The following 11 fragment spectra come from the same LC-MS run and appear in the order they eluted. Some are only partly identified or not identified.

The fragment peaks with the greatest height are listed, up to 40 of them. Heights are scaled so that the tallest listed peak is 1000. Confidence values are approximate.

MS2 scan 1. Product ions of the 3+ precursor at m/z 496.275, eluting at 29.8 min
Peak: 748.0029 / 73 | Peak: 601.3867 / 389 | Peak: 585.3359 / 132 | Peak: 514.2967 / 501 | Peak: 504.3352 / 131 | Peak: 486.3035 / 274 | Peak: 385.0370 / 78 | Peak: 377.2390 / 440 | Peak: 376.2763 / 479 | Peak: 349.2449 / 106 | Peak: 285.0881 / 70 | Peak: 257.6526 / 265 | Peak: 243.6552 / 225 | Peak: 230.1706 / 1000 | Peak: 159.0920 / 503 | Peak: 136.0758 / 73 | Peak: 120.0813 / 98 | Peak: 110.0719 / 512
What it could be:
1. [TMT6plex]-FHAWDPQK[TMT6plex] | secure, 99%
Observed mass: 1485.803 Da
Assignments: 110.0719: H immonium; 120.0813: F immonium; 159.0920: W immonium; 230.1706: cleaved tag; 257.6526: b2++; 349.2449: a1; 376.2763: y1; 377.2390: b1; 486.3035: a2; 504.3352: y2; 514.2967: b2; 585.3359: b3; 601.3867: y3

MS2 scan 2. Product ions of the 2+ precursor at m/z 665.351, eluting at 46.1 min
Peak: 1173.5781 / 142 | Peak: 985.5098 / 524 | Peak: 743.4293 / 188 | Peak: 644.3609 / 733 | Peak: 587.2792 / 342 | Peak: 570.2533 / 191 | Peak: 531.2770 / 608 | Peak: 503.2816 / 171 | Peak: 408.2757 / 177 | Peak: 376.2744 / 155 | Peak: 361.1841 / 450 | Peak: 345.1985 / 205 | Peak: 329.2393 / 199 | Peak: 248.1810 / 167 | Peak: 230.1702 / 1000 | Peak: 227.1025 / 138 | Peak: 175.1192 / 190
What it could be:
1. [TMT6plex]-DWLVPEGER | secure, 99%
Observed mass: 1328.687 Da
Assignments: 175.1192: y1; 227.1025: PE internal; 230.1702: cleaved tag; 345.1985: b1; 361.1841: y3; 503.2816: a2; 531.2770: b2; 570.2533: y5-NH3; 587.2792: y5; 644.3609: b3; 743.4293: b4; 985.5098: y8

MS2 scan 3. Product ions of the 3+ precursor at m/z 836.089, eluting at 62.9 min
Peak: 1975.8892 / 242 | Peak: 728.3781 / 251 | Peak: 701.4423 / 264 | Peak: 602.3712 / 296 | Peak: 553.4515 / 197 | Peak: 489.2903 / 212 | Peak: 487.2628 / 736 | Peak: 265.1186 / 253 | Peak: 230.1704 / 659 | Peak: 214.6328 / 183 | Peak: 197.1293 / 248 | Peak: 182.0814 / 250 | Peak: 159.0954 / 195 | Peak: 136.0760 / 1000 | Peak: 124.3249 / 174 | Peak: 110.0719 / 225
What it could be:
1. [TMT6plex]-TTGIVLDAGDGVTHNVPVYEGY | uncertain, 60%
Observed mass: 2505.245 Da
Assignments: 110.0719: H immonium; 136.0760: Y immonium; 182.0814: y1; 197.1293: VP internal; 230.1704: cleaved tag; 489.2903: b3; 602.3712: b4; 701.4423: b5

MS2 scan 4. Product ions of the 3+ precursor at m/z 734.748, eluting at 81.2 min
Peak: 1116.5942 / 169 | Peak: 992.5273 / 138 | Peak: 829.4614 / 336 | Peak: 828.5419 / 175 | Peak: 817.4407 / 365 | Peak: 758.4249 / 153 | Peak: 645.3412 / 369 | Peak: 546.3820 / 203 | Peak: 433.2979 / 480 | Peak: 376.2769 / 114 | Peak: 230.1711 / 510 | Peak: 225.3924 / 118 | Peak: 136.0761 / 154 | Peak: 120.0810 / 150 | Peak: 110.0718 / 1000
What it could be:
1. [TMT6plex]-GGATEIAYHMIPIIEK[TMT6plex] isolated at M+1 | probable, 90%
Observed mass: 2201.222 Da (M+1 peak)
Assignments: 110.0718: H immonium; 136.0761: Y immonium; 230.1711: cleaved tag; 376.2769: y1; 645.3412: b5; 758.4249: b6; 828.5419: y5; 829.4614: b7; 992.5273: b8

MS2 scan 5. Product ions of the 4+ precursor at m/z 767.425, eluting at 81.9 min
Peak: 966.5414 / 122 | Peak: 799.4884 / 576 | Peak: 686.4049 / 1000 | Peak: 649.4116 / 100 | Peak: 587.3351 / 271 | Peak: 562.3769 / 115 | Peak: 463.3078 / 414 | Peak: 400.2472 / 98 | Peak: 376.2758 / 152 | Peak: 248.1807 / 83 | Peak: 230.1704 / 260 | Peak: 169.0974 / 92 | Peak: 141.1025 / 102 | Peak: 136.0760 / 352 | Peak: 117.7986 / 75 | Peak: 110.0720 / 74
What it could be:
1. [TMT6plex]-GGGSVVIVSSVAGYQPMPALGPYSVSK[TMT6plex] isolated at M+1 | probable, 90%
Observed mass: 3065.671 Da (M+1 peak)
Assignments: 136.0760: Y immonium; 141.1025: PA-CO internal; 169.0974: PA internal; 230.1704: cleaved tag; 376.2758: y1; 463.3078: y2; 562.3769: y3; 587.3351: b5; 649.4116: y4; 686.4049: b6; 799.4884: b7; 966.5414: y7

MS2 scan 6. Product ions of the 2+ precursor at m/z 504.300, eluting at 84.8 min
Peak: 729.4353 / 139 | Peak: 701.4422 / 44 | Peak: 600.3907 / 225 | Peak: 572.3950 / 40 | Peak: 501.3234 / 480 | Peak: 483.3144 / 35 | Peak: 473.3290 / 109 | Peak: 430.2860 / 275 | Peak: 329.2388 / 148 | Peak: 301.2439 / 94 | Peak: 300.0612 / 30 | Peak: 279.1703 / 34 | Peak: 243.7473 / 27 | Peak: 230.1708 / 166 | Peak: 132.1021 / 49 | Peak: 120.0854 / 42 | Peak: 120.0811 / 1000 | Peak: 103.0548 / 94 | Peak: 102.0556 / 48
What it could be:
1. [TMT6plex]-VTAVEFL | secure, 99%
Observed mass: 1006.585 Da
Assignments: 102.0556: E immonium; 120.0811: F immonium; 132.1021: y1; 230.1708: cleaved tag; 279.1703: y2; 301.2439: a1; 329.2388: b1; 430.2860: b2; 473.3290: a3; 483.3144: b3-H2O; 501.3234: b3; 572.3950: a4; 600.3907: b4; 701.4422: a5; 729.4353: b5

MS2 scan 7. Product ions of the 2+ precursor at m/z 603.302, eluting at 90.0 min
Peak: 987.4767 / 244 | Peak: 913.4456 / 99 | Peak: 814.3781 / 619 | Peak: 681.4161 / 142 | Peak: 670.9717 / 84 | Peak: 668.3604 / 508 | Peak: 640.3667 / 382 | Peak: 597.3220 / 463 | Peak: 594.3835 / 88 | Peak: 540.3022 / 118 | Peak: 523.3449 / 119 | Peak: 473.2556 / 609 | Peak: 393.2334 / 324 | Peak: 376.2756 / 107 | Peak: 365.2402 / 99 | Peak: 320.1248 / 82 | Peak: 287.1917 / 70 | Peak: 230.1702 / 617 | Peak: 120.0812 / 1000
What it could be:
1. [TMT6plex]-YFGAFGDLS | secure, 99%
Observed mass: 1204.589 Da
Assignments: 120.0812: F immonium; 230.1702: cleaved tag; 320.1248: FGD internal; 365.2402: a1; 393.2334: b1; 540.3022: b2; 597.3220: b3; 640.3667: a4; 668.3604: b4; 987.4767: b7

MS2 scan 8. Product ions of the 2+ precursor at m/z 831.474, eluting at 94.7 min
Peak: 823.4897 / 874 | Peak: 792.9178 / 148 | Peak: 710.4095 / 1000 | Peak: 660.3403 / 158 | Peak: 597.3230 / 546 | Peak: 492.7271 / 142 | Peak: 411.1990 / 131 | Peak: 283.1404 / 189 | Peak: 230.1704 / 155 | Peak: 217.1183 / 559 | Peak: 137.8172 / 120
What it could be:
1. [TMT6plex]-YGFILPANQIVPT | probable, 85%
Observed mass: 1660.933 Da
Assignments: 217.1183: y2; 230.1704: cleaved tag; 283.1404: PAN internal; 411.1990: PANQ internal; 597.3230: b3; 710.4095: b4; 823.4897: b5

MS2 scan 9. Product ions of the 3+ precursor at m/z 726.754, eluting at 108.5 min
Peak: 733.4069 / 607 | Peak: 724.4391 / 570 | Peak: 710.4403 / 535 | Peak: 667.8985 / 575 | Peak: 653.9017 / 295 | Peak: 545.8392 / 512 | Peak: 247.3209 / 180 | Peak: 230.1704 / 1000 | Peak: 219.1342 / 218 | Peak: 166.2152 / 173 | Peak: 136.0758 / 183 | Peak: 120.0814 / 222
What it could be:
1. [TMT6plex]-FLQDK[TMT6plex]PFIVGDQISL | probable, 90%
Observed mass: 2177.240 Da
Assignments: 120.0814: F immonium; 219.1342: y2; 230.1704: cleaved tag; 545.8392: b5++; 667.8985: b7++; 724.4391: b8++; 733.4069: b4

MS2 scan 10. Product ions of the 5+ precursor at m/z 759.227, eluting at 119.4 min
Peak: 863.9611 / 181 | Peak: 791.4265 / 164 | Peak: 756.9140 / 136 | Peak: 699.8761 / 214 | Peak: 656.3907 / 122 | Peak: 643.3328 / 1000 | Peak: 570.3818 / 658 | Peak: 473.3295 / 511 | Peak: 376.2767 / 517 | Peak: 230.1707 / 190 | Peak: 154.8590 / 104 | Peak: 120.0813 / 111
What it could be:
1. [TMT6plex]-DRAEELINDLLSQIQSPNK[TMT6plex]PLYPQPPK[TMT6plex] isolated at M+1 | uncertain, 40%
2. [TMT6plex]-DRAEELINDLLSQIQSPN[Deamidated]K[TMT6plex]PLYPQPPK[TMT6plex] | outside chance, 15%
Observed mass: 3791.099 Da (M+1 peak)
Assignments, taking the likeliest candidate: 230.1707: cleaved tag; 376.2767: y1; 473.3295: y2; 570.3818: y3; 643.3328: b9++; 656.3907: SPNK[TMT6plex] internal; 699.8761: b10++; 791.4265: b12-NH3++; 863.9611: b13++

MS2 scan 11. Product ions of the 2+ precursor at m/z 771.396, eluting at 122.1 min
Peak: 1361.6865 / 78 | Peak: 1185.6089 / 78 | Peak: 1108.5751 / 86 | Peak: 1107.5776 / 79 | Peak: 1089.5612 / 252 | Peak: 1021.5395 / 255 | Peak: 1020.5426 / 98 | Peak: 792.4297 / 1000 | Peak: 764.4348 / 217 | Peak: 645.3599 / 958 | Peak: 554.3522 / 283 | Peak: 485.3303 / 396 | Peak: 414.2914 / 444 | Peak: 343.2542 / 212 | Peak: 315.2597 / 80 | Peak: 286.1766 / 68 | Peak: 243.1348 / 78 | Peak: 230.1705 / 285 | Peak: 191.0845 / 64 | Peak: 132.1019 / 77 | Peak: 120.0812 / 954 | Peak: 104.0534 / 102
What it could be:
1. [TMT6plex]-LAAC[Carbamidomethyl]FLDSMATL | secure, 99%
Observed mass: 1540.777 Da
Assignments: 104.0534: M immonium; 120.0812: F immonium; 132.1019: y1; 230.1705: cleaved tag; 286.1766: y3-H2O; 315.2597: a1; 343.2542: b1; 414.2914: b2; 485.3303: b3; 645.3599: b4; 764.4348: a5; 792.4297: b5; 1020.5426: b7; 1089.5612: b8-H2O; 1107.5776: b8; 1108.5751: b8 iso1

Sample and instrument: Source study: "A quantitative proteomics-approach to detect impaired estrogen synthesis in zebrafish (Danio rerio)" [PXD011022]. The material is from Danio rerio. Zebrafish were exposed for 21 days to the aromatase inhibitor fadrozole at 0, 0.1, 1 and 10 µg/L in a fish short-term reproduction assay to link aromatase inhibition with reproductive effects. Liver and gonad proteomes of each sex were quantified by TMT-6plex, with the dose groups and replicates pooled into one multiplexed run per tissue. Tissue homogenized in urea/thiourea/CHAPS/TEAB; TCEP reduction, iodoacetamide alkylation, overnight trypsin digestion; TMT-6plex labelling and pooling; nanoLC gradient 5–95% acetonitrile, data-dependent acquisition on Q Exactive. The sample was digested using trypsin. Acquisition was done on Q Exactive.